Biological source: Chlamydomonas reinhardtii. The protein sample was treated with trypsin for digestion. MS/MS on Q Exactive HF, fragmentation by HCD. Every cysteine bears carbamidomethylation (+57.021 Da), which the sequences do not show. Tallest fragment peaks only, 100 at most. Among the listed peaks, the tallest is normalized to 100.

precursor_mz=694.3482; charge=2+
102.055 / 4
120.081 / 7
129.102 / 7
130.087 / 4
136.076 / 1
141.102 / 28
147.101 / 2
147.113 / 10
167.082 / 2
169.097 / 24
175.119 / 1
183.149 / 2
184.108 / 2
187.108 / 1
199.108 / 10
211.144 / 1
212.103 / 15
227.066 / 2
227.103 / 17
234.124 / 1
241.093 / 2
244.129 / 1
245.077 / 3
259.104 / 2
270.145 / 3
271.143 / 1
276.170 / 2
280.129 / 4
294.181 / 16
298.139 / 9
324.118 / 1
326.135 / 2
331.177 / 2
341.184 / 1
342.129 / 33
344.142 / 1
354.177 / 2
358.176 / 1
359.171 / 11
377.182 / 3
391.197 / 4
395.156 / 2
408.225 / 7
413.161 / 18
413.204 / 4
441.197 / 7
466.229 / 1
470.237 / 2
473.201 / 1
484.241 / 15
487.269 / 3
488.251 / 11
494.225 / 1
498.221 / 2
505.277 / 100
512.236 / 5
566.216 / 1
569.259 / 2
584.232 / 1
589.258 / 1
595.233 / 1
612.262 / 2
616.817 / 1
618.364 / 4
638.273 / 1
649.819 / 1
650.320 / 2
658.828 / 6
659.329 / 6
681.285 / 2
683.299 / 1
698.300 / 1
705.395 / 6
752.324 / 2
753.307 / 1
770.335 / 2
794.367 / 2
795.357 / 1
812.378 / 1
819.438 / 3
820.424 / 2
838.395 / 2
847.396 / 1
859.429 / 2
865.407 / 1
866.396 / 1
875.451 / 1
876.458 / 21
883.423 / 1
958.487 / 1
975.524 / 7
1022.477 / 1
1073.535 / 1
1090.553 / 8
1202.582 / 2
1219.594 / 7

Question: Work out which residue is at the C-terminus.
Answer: The residue is lysine (K).

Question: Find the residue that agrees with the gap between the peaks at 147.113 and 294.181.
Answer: Observed 147.068, residue mass 147.068, matched to phenylalanine (F).

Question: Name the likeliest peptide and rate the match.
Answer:
  APEDVGNSIPNFK (0.99)

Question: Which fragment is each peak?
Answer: {"102.055": "Imm-E", "120.081": "Imm-F", "129.102": "y1-H2O", "130.087": "y1-NH3", "141.102": "a2", "147.113": "y1", "169.097": "b2", "183.149": "internal IP-CO", "184.108": "internal PN-CO", "199.108": "internal PE-CO", "211.144": "internal IP", "212.103": "internal PN", "227.066": "internal ED-H2O", "227.103": "internal PE", "241.093": "internal GNS-H2O", "245.077": "internal ED", "259.104": "internal GNS", "270.145": "a3", "276.170": "y2-H2O", "280.129": "b3-H2O", "294.181": "y2", "298.139": "b3", "324.118": "internal PED-H2O", "326.135": "internal EDV-H2O", "342.129": "internal PED", "344.142": "internal EDV", "359.171": "internal PNF", "391.197": "y3-NH3", "395.156": "b4-H2O", "408.225": "y3", "413.161": "b4", "441.197": "internal PEDV", "484.241": "a5", "487.269": "y4-H2O", "488.251": "y4-NH3", "494.225": "b5-H2O", "498.221": "internal PEDVG", "505.277": "y4", "512.236": "b5", "569.259": "b6", "612.262": "internal PEDVGN", "618.364": "y5", "649.819": "y12-H2O^2", "650.320": "y12-NH3^2", "658.828": "y12^2", "659.329": "y12^2 M+1", "683.299": "b7", "705.395": "y6", "752.324": "b8-H2O", "753.307": "b8-NH3", "770.335": "b8", "819.438": "y7", "859.429": "y8-NH3", "865.407": "b9-H2O", "866.396": "b9-NH3", "876.458": "y8", "883.423": "b9", "975.524": "y9", "1073.535": "y10-NH3", "1090.553": "y10", "1202.582": "y11-NH3", "1219.594": "y11"}

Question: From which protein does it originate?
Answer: Uncharacterized protein (CHLRE_03g200700v5, A0A2K3DZF0), residues 23 to 35.